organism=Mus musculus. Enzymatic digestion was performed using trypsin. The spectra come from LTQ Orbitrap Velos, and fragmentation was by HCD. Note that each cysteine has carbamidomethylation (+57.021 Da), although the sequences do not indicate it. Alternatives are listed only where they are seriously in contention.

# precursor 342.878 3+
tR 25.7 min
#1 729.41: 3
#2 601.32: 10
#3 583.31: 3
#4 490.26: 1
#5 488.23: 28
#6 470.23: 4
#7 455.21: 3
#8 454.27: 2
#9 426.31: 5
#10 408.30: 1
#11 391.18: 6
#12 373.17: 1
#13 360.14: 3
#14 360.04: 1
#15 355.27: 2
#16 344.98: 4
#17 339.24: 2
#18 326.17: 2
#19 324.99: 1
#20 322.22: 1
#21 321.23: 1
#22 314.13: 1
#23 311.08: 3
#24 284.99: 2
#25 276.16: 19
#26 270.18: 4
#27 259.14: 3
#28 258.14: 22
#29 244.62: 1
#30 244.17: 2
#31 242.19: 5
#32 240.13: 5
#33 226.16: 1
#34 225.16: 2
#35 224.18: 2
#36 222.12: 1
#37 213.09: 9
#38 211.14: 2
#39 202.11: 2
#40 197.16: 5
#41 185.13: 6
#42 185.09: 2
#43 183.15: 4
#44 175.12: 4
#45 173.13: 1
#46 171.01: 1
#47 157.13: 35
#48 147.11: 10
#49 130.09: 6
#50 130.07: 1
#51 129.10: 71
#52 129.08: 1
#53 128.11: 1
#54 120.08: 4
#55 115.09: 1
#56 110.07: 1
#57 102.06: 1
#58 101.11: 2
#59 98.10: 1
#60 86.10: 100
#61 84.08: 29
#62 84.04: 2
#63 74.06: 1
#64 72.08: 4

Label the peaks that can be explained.
147.11 -> y1 +K; 74.06 -> y1^2; 276.16 -> y2 +E; 391.18 -> y3 +D; 488.23 -> y4 +P; 244.62 -> y4^2; 601.32 -> y5 +L; 729.41 -> y6 +K; 185.13 -> b2 +LA; 426.31 -> b4 +IK; 129.10 -> y1-18; 130.09 -> y1-17; 258.14 -> y2-18; 373.17 -> y3-18; 583.31 -> y5-18; 408.30 -> b4-18; 157.13 -> a2; 183.15 -> int. LP-28; 185.09 -> int. PD-28; 211.14 -> int. LP; 213.09 -> int. PD; 242.19 -> int. IK; 326.17 -> int. LPD; 339.24 -> int. KLP; 355.27 -> int. IKL; 454.27 -> int. KLPD; 84.04 -> imm(E-18); 84.08 -> imm(K-17); 86.10 -> imm(L/I); 101.11 -> imm(K); 102.06 -> imm(E)

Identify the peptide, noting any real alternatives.
1. LAIKLPDEK (confidence 99%)

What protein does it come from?
ATP-dependent 6-phosphofructokinase, platelet type (Pfkp, Q9WUA3), residues 396 to 404.

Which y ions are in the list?
y1, y2, y3, y4, y5 and y6.

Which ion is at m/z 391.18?
m/z 391.18 is assigned as y3, that is, the last 3 residues (DEK), charge 1+.